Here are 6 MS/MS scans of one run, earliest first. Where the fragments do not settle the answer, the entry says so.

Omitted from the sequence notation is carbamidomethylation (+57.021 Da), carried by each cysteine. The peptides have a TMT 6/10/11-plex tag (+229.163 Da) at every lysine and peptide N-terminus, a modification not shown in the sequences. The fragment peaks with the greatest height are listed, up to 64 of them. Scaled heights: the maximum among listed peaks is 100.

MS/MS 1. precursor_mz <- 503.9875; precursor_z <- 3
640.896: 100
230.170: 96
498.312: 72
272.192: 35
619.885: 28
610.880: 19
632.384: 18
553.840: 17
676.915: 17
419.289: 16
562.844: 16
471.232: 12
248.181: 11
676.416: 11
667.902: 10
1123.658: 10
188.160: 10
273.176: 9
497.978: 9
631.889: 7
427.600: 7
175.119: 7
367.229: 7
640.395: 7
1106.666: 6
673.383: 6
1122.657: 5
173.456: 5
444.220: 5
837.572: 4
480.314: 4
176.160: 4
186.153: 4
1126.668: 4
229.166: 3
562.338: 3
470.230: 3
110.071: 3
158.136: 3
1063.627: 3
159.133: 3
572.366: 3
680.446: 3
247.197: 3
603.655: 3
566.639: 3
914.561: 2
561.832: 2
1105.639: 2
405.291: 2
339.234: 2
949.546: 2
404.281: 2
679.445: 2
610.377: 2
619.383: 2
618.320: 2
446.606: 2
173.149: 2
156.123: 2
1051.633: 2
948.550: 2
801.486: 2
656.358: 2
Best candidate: not identified

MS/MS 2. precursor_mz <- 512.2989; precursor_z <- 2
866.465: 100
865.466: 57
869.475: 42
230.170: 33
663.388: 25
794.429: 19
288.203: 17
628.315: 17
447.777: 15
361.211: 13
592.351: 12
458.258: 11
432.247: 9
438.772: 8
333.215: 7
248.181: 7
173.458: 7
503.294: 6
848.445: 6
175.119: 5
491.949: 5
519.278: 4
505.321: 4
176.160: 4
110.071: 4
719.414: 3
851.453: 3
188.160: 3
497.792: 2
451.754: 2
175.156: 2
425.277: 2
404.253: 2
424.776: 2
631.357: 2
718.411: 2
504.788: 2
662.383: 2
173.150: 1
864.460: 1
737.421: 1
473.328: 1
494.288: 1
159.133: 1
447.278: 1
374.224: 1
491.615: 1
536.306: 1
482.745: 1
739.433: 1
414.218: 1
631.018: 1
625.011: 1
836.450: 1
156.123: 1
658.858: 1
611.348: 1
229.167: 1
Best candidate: unassigned

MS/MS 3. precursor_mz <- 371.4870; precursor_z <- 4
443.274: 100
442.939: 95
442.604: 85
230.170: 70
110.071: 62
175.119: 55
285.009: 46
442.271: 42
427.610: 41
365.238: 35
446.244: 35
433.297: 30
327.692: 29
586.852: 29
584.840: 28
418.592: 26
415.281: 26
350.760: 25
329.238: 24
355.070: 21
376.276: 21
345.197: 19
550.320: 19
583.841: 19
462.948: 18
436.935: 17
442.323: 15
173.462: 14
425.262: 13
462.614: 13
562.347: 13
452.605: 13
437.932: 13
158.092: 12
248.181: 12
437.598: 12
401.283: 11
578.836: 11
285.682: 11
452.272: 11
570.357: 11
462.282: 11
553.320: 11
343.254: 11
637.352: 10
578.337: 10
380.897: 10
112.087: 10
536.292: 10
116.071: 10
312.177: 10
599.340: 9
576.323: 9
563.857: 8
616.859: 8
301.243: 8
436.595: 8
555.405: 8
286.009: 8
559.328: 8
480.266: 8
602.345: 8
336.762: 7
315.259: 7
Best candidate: none found

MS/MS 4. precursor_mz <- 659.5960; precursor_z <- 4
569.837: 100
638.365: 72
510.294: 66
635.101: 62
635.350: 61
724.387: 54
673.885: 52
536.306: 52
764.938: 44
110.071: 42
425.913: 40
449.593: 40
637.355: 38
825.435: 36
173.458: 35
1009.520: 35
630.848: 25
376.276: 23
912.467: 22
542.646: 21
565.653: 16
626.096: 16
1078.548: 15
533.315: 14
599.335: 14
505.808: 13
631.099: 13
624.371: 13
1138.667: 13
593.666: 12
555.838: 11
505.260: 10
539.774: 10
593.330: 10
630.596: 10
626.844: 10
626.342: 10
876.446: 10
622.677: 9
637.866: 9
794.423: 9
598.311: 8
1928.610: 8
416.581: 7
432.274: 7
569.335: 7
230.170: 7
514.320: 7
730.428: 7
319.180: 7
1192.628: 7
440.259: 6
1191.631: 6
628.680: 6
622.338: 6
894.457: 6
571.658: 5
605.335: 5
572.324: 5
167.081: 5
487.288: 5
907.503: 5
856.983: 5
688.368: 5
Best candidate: unknown

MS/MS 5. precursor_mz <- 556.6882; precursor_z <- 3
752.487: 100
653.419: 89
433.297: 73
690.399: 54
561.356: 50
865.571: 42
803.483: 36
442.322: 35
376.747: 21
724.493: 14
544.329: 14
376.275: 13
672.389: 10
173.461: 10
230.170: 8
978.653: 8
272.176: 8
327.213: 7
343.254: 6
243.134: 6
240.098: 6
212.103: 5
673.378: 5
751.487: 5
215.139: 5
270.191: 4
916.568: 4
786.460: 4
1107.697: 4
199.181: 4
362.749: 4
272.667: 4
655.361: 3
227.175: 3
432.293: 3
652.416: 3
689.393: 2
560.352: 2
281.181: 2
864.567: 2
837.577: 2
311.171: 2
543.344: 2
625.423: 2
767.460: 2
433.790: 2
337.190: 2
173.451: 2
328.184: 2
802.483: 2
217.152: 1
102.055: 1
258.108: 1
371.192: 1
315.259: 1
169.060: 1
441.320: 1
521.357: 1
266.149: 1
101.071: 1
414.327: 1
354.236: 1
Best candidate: IVPNVLLEQGK
Estimated confidence: 99%
Bonds covered: 9 of 10
Stretches of unproven order: P3-N4
What each peak is:
- 101.071: imm(Q)
- 102.055: imm(E)
- 199.181: int(LL-CO)
- 212.103: int(PN)
- 215.139: int(LE-CO)
- 217.152: y2++
- 227.175: int(LL)
- 230.170: cleaved tag
- 240.098: int(EQ-H2O)
- 243.134: int(LE)
- 258.108: int(EQ)
- 272.667: y3-NH3++
- 281.181: y3++
- 311.171: int(VPN)
- 315.259: a1
- 337.190: y4-NH3++
- 343.254: b1
- 371.192: int(LEQ)
- 376.275: y1
- 414.327: a2
- 433.297: y2
- 442.322: b2
- 543.344: y3-H2O
- 544.329: y3-NH3
- 561.356: y3
- 625.423: a4
- 653.419: b4
- 672.389: y4-H2O
- 673.378: y4-NH3
- 690.399: y4
- 724.493: a5
- 752.487: b5
- 786.460: y5-NH3
- 803.483: y5
- 837.577: a6
- 865.571: b6
- 916.568: y6
- 978.653: b7
- 1107.697: b8

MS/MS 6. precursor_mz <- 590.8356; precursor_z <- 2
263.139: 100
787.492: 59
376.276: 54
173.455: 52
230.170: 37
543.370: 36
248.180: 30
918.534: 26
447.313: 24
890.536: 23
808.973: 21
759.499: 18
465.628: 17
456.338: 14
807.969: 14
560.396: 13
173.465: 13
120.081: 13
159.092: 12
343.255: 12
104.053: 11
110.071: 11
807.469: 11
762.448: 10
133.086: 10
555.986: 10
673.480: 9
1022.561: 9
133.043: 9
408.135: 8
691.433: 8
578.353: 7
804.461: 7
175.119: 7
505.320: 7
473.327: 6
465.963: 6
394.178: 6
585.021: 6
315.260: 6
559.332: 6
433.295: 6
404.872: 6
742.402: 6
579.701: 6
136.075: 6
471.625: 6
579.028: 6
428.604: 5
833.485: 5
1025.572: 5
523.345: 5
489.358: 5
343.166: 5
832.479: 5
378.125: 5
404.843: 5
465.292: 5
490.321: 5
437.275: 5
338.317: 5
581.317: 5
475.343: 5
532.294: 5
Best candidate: unassigned

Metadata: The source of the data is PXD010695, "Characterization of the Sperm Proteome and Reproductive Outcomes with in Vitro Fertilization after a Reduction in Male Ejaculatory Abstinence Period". In terms of species, the sample is from Homo sapiens. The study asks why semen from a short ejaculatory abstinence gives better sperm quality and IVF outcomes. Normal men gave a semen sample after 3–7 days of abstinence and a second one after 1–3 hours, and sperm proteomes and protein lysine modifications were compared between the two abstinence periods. Experimental condition: material: sperm from semen; clinical group: normal. Digestion was done with trypsin. The fragmentation method was HCD, and the measurements were made on Orbitrap Fusion.